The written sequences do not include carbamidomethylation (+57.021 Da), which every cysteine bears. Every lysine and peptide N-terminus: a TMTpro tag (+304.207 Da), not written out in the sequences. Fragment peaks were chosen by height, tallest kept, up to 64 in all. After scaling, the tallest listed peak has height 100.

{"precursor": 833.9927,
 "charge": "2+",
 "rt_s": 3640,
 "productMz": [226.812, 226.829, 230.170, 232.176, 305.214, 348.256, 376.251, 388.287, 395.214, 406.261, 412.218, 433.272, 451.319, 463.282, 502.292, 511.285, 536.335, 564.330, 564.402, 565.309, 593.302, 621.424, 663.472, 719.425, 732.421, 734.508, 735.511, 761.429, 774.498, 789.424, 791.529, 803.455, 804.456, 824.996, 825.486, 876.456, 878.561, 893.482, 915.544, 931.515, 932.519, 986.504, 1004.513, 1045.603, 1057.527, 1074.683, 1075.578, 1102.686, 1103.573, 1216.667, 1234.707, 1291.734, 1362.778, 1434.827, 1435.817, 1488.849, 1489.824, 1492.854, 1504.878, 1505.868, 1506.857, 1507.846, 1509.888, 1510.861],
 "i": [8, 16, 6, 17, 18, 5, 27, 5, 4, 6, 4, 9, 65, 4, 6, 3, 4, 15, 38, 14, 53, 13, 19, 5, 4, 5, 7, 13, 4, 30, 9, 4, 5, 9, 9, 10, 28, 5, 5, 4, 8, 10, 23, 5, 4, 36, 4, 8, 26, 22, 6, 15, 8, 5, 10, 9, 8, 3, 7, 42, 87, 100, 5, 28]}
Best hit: AGCPVSQVLK
Chance of being right: 0.99
Other contenders: none
Molecular formula: C61[13C]14H129N15[15N]4O20S
Calculated monoisotopic mass: 1665.9733 Da
Precursor error: -1.5 ppm
Backbone bonds with an ion: 8 of 9
Neutral mass: 1665.971 Da
Order not shown by the fragments: P4-V5
What each peak is:
451.32,y1
564.40,y2
663.47,y3
791.53,y4
878.56,y5
1074.68,y7
1234.71,y8
1291.73,y9
376.25,b1
433.27,b2
593.30,b3
789.42,b5
876.46,b6
1004.51,b7
1103.57,b8
1216.67,b9
774.50,y4-17
986.50,b7-18
348.26,a1
565.31,a3
761.43,a5
825.49,p-17^2
412.22,internal-PVSQ
511.29,internal-PVSQV
305.21,whole tag
Probable second peptide in the scan: TGTPAAQIGLK, 2+, precursor 833.01. Ions: b2 463.28, b3 564.33, y3 621.42, b5 732.42, y4 734.51, b6 803.46, b7 931.52

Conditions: Digestion protease: trypsin. The data come from Orbitrap Fusion Lumos.